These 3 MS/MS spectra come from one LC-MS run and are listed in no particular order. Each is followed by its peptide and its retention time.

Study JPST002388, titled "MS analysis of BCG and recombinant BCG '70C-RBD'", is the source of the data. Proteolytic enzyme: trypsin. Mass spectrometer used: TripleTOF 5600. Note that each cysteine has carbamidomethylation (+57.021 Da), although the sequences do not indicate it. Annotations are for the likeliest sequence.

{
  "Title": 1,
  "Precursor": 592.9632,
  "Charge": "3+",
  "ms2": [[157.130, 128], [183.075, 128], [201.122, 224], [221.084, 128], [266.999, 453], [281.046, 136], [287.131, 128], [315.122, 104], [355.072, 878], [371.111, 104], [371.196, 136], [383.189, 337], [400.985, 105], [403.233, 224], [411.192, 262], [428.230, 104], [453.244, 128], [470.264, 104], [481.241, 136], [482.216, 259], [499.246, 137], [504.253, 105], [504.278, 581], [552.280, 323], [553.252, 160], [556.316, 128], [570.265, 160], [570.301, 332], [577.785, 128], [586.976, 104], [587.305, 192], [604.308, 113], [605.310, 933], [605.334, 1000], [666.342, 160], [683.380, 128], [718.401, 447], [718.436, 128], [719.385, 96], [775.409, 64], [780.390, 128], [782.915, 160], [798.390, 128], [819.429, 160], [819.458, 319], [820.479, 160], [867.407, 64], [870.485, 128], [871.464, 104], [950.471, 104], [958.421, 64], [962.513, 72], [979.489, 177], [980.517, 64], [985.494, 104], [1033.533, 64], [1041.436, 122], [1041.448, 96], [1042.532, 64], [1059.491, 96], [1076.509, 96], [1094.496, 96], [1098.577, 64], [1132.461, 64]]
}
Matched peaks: 403.233 = y3, 504.278 = y4, 605.334 = y5, 718.401 = y6, 819.458 = y7, 979.489 = y8, 1094.496 = y9, 604.308 = y10^2+, 499.246 = b5, 683.380 = b7, 798.390 = b8, 958.421 = b9, 1059.491 = b10, 587.305 = y5-H2O, 1076.509 = y9-H2O, 183.075 = b2-NH3, 411.192 = b4-NH3, 481.241 = b5-H2O, 482.216 = b5-NH3, 552.280 = b6-H2O, 553.252 = b6-NH3, 666.342 = b7-NH3, 780.390 = b8-H2O, 1041.448 = b10-H2O, 287.131 = a3, 201.122 = int. TV
Matches:
1) QADIAALDCTLTTVER (secure)
RT: 22.2 min

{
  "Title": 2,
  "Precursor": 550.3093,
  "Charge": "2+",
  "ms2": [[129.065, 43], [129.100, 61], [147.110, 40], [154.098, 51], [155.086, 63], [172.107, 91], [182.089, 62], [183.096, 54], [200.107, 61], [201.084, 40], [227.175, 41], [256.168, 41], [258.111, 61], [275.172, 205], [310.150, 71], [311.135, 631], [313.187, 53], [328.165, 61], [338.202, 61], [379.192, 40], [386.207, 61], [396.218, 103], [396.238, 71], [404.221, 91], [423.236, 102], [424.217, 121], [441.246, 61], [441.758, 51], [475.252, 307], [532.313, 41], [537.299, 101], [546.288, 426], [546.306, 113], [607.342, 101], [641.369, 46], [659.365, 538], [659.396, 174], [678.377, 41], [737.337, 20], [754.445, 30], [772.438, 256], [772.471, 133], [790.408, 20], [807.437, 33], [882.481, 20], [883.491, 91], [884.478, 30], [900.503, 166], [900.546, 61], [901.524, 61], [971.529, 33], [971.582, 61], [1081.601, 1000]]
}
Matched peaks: 147.110 = y1, 275.172 = y3, 404.221 = y4, 475.252 = y5, 546.288 = y6, 659.365 = y7, 772.471 = y8, 900.503 = y9, 328.165 = b3, 441.246 = b4, 882.481 = b9, 386.207 = y4-H2O, 641.369 = y7-H2O, 754.445 = y8-H2O, 883.491 = y9-NH3, 441.758 = y9-H2O^2+, 182.089 = b2-H2O, 310.150 = b3-H2O, 311.135 = b3-NH3, 423.236 = b4-H2O, 424.217 = b4-NH3, 537.299 = b5-NH3, 807.437 = b8-H2O, 172.107 = a2, 129.065 = int. GA, 227.175 = int. IL, 256.168 = int. LAA, 258.111 = int. AEG, 313.187 = int. AQI
Matches:
1) QAQILAAEGAK (secure)
RT: 14.7 min

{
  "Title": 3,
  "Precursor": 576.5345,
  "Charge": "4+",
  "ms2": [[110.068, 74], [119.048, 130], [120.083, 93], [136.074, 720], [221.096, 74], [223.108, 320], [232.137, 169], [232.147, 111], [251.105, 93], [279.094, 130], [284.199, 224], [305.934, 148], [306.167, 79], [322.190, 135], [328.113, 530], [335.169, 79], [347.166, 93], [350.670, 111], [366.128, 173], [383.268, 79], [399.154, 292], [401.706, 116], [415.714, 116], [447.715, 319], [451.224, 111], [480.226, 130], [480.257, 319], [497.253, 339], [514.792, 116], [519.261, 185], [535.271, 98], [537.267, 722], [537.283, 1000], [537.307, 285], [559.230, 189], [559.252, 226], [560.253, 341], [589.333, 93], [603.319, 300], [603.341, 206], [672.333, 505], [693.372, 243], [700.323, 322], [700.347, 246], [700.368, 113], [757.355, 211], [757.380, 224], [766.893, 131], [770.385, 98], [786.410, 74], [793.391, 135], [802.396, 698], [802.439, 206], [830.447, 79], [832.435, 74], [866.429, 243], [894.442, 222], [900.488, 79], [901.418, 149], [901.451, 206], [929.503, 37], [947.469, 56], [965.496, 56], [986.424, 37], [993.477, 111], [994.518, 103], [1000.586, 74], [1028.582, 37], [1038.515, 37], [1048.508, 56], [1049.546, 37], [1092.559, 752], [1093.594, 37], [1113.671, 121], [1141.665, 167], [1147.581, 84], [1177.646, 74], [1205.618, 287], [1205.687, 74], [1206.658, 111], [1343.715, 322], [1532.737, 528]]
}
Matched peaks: 322.190 = y2, 480.257 = y4, 537.283 = y5, 700.347 = y6, 350.670 = y6^2+, 757.355 = b7, 894.442 = b8, 447.715 = b8^2+, 993.477 = b9, 497.253 = b9^2+, 1092.559 = b10, 603.319 = b11^2+, 1532.737 = b14, 766.893 = b14^2+, 802.396 = b15^2+, 535.271 = b15^3+, 519.261 = y5-H2O, 693.372 = b7-CH4SO, 700.368 = b13-H2O^2+, 793.391 = b15-H2O^2+, 866.429 = a8, 965.496 = a9, 328.113 = int. PDD, 120.083 = imm(F), 136.074 = imm(Y)
Matches:
1) AM[Oxidation]LRPGDHVVIPDDAYGGTFR (secure)
RT: 18.4 min